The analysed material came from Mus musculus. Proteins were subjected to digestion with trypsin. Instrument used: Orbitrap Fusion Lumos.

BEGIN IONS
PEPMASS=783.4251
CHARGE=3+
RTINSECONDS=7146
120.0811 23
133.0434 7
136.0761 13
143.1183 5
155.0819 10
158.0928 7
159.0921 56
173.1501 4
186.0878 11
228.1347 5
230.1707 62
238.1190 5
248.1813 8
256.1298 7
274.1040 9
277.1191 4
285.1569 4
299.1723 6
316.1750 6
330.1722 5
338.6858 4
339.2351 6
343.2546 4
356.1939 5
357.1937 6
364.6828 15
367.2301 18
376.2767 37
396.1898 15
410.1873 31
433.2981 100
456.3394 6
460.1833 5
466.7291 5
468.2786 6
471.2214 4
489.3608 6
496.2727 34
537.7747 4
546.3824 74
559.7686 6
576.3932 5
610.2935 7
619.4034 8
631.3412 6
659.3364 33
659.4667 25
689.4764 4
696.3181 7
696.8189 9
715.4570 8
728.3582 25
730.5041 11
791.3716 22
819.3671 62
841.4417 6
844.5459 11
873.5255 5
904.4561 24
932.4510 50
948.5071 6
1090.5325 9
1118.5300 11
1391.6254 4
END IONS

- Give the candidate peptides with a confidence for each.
  1) [+229.1629]-HEYC[+57.0215]IWTDGLNALLGK[+229.1629] - high

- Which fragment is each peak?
  133.0434 -> imm(C(cam)); 136.0761 -> imm(Y); 158.0928 -> internal-NA-28; 159.0921 -> imm(W); 186.0878 -> internal-NA; 228.1347 -> internal-LN; 230.1707 -> whole tag; 274.1040 -> internal-TDG; 285.1569 -> internal-GLN; 299.1723 -> internal-LNA; 330.1722 -> b3(2+); 339.2351 -> a1; 356.1939 -> internal-GLNA; 367.2301 -> b1; 376.2767 -> y1; 410.1873 -> b4(2+); 433.2981 -> y2; 460.1833 -> internal-WTDG; 466.7291 -> b5(2+); 468.2786 -> a2; 496.2727 -> b2; 546.3824 -> y3; 559.7686 -> b6(2+); 610.2935 -> b7(2+); 631.3412 -> a3; 659.3364 -> b3; 659.4667 -> y4; 696.3181 -> b9(2+); 696.8189 -> b9(2+) 13C; 730.5041 -> y5; 791.3716 -> a4; 819.3671 -> b4; 844.5459 -> y6; 904.4561 -> a5; 932.4510 -> b5; 1090.5325 -> a6; 1118.5300 -> b6; 1391.6254 -> b9

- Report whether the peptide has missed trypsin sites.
  Zero.

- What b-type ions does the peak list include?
  b1, b2, b3, b4, b5, b6, b7 and b9.